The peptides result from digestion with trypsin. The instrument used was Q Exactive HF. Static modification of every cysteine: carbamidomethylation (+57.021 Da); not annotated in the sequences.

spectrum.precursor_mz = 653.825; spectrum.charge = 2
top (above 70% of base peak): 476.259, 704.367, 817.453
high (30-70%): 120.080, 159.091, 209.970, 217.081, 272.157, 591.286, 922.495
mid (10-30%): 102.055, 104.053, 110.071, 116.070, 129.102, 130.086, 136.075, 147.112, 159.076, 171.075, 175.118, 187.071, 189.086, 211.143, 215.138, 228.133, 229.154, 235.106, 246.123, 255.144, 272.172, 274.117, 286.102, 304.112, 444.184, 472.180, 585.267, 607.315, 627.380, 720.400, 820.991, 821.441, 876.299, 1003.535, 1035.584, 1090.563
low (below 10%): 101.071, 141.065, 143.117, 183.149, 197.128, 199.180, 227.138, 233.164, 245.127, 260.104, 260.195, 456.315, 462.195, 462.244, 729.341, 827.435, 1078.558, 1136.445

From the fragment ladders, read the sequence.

From precursor m/z 653.825 and charge 2+, the neutral mass comes to 1305.635 Da.

Reading the y ions from the C-terminus, with water plus a proton (19.018) as the start:
y1 175.118: +156.100 = R
y2 272.172: +97.054 = P
y4 476.259: +204.087 = a gap that may be F + G (this step gives no order)
y5 591.286: +115.027 = D
y6 704.367: +113.081 = L/I
y7 817.453: +113.086 = L/I
y8 1003.535: +186.082 = W
y9 1090.563: +87.028 = S
MH+ minus the last y ion: 216.08 = a gap that may be D + T, or E + S (this step gives no order)

Reading the b ions from the N-terminus, with a proton (1.007) as the start:
b2 217.081: +216.074 = a gap that may be D + T, or E + S (this step gives no order)
b3 304.112: +87.031 = S

These singly charged ions give only part of the sequence: [216.074 Da]SWLLD[204.087 Da]PR. L stands for leucine or isoleucine, which have the same mass.

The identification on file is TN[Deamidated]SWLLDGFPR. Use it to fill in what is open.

- TN[Deamidated]: calculated 216.075, observed 216.074
- GF: calculated 204.090, observed 204.087
Its calculated mass is 1305.635 Da, and the precursor gives 1305.635.

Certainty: high, 99%
Peak labels: 704.367 (y(6)); 817.453 (y(7)); 476.259 (y(4)); 591.286 (y(5)); 159.091 (immonium W); 120.080 (immonium F); 217.081 (b(2)); 175.118 (y(1)); 304.112 (b(3)); 274.117 (internal SW); 1003.535 (y(8)); 1090.563 (y(9)); 272.172 (y(2)); 255.144 (y(2)-NH3); 246.123 (internal SW-CO); 472.180 (b(4)-H2O); 286.102 (b(3)-H2O); 189.086 (a(2)); 585.267 (b(5)-H2O); 245.127 (internal FP)